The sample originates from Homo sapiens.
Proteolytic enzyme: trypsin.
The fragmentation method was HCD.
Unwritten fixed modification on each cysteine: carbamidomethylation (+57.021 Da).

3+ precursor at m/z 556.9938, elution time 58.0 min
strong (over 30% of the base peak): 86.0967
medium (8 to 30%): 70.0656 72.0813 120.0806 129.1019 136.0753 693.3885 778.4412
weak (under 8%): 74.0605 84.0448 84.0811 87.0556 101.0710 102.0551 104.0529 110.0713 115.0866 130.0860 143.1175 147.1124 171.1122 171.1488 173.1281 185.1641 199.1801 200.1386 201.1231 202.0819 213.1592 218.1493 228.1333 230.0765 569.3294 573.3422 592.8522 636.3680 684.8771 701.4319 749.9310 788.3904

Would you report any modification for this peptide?
None to report.

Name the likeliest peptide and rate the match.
{"LGINSLQELKQNIAK": "99%"}

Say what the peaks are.
y1 147.11
y1++ 74.06
y2 218.15
y6 701.43
y10++ 592.85
y11++ 636.37
y12++ 693.39
y13++ 749.93
y14++ 778.44
b2 171.11
y1-H2O 129.10
y1-NH3 130.09
y2-H2O 200.14
y2-NH3 201.12
y12-NH3++ 684.88
a2 143.12
NS internal 202.08
IN internal 228.13
immonium E-H2O 84.04
immonium K-NH3 84.08
immonium L/I 86.10
immonium N 87.06
immonium Q 101.07
immonium E 102.06